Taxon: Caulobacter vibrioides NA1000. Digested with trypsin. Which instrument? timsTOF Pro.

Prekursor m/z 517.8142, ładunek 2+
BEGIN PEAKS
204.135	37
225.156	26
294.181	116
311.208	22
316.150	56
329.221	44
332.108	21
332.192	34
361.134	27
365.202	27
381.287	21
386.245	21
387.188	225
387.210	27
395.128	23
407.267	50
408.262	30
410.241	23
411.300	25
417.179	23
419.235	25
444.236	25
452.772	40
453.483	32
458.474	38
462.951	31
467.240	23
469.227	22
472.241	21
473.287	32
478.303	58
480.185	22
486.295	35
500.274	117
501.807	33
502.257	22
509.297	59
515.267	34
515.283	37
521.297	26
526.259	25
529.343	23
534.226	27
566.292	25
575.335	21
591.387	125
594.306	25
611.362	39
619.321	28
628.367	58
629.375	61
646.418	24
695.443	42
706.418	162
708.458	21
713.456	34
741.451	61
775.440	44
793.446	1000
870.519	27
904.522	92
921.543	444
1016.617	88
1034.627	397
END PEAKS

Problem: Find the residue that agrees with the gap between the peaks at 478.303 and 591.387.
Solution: The distance between the peaks is 113.084, which fits the residue mass of leucine or isoleucine (L/I), 113.084.

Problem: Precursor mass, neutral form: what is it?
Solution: Using (m/z − 1.00728) × 2, the mass is 1033.614 Da.

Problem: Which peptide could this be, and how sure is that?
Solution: LKSDLALFK
Confidence in the match: 99%
Runners-up: none in contention

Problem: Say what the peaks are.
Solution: 294.18 y2 +FK, 407.27 y3 +L, 478.30 y4 +A, 591.39 y5 +L, 706.42 y6 +D, 793.45 y7 +S, 921.54 y8 +K, 329.22 b3 +LKS, 628.37 b6 +DLA, 741.45 b7 +L, 775.44 y7-H2O, 904.52 y8-NH3, 225.16 b2-NH3, 311.21 b3-H2O, 870.52 b8-H2O, 713.46 a7, 509.30 precursor-NH3++, 1034.63 precursor, 316.15 SDL internal, 387.19 SDLA internal

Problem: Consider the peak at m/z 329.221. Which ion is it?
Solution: mz=329.221; ion=b3; description=the first 3 residues (LKS), charge 1+

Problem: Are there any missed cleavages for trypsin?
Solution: n = 1; after K2.